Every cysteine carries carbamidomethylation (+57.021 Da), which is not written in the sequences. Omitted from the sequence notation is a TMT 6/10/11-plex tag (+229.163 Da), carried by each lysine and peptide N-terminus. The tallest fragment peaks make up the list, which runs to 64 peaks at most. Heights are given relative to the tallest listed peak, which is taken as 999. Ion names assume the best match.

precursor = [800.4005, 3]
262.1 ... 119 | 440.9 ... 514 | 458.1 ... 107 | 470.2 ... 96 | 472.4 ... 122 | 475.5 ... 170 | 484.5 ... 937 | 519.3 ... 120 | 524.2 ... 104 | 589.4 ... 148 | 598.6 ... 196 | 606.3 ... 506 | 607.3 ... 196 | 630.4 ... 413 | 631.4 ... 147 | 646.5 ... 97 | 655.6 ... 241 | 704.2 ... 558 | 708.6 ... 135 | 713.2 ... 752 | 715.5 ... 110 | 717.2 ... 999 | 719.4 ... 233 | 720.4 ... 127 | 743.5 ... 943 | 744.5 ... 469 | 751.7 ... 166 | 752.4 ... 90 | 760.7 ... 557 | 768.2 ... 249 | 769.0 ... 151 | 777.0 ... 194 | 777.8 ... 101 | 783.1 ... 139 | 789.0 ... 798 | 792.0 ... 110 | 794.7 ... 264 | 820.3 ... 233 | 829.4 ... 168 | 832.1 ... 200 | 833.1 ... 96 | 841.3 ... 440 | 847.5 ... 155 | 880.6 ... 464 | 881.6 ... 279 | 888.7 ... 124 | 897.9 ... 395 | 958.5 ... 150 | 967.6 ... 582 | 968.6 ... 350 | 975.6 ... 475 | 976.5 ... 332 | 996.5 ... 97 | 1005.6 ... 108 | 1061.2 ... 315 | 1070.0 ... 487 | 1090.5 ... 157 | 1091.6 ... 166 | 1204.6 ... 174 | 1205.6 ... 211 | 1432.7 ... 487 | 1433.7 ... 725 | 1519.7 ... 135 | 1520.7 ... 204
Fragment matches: 262.1 (y2), 440.9 (b6(2+)), 472.4 (b2), 484.5 (b7(2+)), 519.3 (y4), 589.4 (b9-18(2+)), 598.6 (b9(2+)), 606.3 (y5), 607.3 (y5 13C), 630.4 (b4), 631.4 (b4 13C), 646.5 (b10-18(2+)), 655.6 (b10(2+)), 713.2 (b11(2+)), 715.5 (a5), 717.2 (y12(2+)), 719.4 (y6), 720.4 (y6 13C), 743.5 (b5), 744.5 (b5 13C), 760.7 (y13(2+)), 777.0 (b12(2+)), 794.7 (p-18(3+)), 832.1 (b13-18(2+)), 841.3 (b13(2+)), 847.5 (y7), 880.6 (b6), 881.6 (b6 13C), 897.9 (b14(2+)), 958.5 (y8-17), 967.6 (b7), 968.6 (b7 13C), 975.6 (y8), 976.5 (y8 13C), 996.5 (b16-17(2+) or b16-18(2+)), 1070.0 (b17(2+)), 1090.5 (y9), 1204.6 (y10), 1432.7 (y12), 1519.7 (y13)
First choice: LESAIHSPMNDQQISQESR - 99%
Chemical formula: C96[13C]4H164N29[15N]O36S
Calculated monoisotopic mass: 2398.1750 Da
Error: +2.0 ppm
Share of listed intensity explained: 72%
Bond coverage: 13 of 18
From protein: Retroelement silencing factor 1 (RESF1, Q9HCM1)
Position in protein: 862-880
Species: Homo sapiens
Order not shown by the fragments: L1-E2, S3-A4, P8-M9, Q16-E17, S18-R19

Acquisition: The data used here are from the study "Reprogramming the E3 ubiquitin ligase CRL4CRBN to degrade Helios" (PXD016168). Taxon: Homo sapiens. Recorded for this sample: run type: fraction series; strain: Jurkat; material: cells; health: T-cell acute lymphoblastic leukemia cell line; time: 4 hours; tmt channels: vehicle (DMSO) x3, ALV1 1 µM, ALV2 1 µM; fraction: 9. The proteins underwent trypsin digestion. Setup: Orbitrap Fusion Lumos, CID. Fragment masses are of low resolution, good to about 0.5 m/z.